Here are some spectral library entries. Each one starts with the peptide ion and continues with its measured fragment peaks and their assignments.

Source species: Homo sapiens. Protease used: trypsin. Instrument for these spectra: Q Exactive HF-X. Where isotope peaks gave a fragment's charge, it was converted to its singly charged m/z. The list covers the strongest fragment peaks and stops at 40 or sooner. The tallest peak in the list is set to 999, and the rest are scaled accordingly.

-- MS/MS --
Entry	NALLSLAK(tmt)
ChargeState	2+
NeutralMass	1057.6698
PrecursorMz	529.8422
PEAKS
447.314 999 y2, 299.172 944 b3,
186.088 913 b2, 647.431 896 y4,
158.093 703 a2, 376.277 679 y1,
230.171 608 intact tag, 760.516 373 y5,
560.398 363 y3, 240.135 271,
282.146 207 b3-NH3, 281.162 164 b3-H2O,
343.255 145, 141.066 125,
199.181 120 internal LL-CO, 456.339 116,
214.572 99, 136.076 98,
201.124 92 internal LS, 368.193 91,
271.177 82 a3, 296.198 74,
110.071 73, 315.260 73,
173.129 72 internal LS-CO, 254.151 60,
113.071 57, 227.176 56 internal LL,
175.119 55, 185.129 51 internal AL,
619.403 46, 297.157 43,
367.235 40, 157.134 40 internal AL-CO,
183.114 38 internal LS-H2O, 742.504 36 y5-H2O,
357.226 36, 629.420 35 y4-H2O,
248.181 34, 689.306 33
Estimated confidence: near certain

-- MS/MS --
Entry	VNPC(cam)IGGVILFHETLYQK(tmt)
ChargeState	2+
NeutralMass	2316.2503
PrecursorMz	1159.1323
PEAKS
258.091 999 internal PC(cam), 214.119 430 b2,
376.276 390 y1, 1147.634 385 y7,
230.096 381 internal PC(cam)-CO, 371.175 362 internal PC(cam)I,
230.171 362 intact tag, 667.399 357 y3,
504.335 303 y2, 881.531 292 y5,
1010.574 257 y6, 584.287 256 b5,
1294.701 249 y8, 280.168 231,
556.292 224 a5, 115.087 172,
1407.785 170 y9, 485.221 158 internal NPC(cam)I,
372.134 154 internal NPC(cam), 780.484 152 y4,
343.180 147, 380.194 146,
1520.870 137 y10, 327.203 133 internal IGGV,
394.212 117, 110.071 115 immonium H,
1733.981 112 y13, 281.126 106,
697.372 106, 167.082 106,
267.109 104 internal HE, 471.203 96 b4,
133.043 95 immonium C(cam), 428.197 90 internal PC(cam)IG,
275.118 89, 299.208 85,
285.135 82 internal FH, 440.288 78,
2104.152 78 y16, 655.391 73
Estimated confidence: near certain

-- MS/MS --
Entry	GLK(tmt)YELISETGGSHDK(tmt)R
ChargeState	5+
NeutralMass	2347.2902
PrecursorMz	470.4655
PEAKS
230.171 999 intact tag, 136.076 829 immonium Y,
1302.663 730 y10, 532.378 491 y2,
143.118 461 a2, 1086.588 420 y8,
528.372 387 b3, 985.540 342 y7,
199.181 214, 293.114 175 internal YE,
330.271 158, 1284.650 146 y10-H2O,
1415.747 144 y11, 265.119 140 internal YE-CO,
1215.631 140 y9, 215.140 133 internal EL-CO,
102.055 109 immonium E, 928.518 107 y6,
650.372 105 internal K(tmt)YE, 171.113 104 b2,
313.245 95, 1197.620 91 y9-H2O,
175.119 88 y1, 189.087 82 internal SE-CO,
110.071 79 immonium H, 521.330 78 internal K(tmt)Y,
1147.545 76, 386.261 76,
500.376 72 a3, 217.082 71 internal SE,
820.480 57 b5, 784.464 56 y4,
493.334 51 internal K(tmt)Y-CO, 243.135 49 internal EL,
119.049 44, 771.292 44,
763.457 42 internal LK(tmt)YE, 376.277 40,
647.405 40 y3, 197.129 39
Estimated confidence: near certain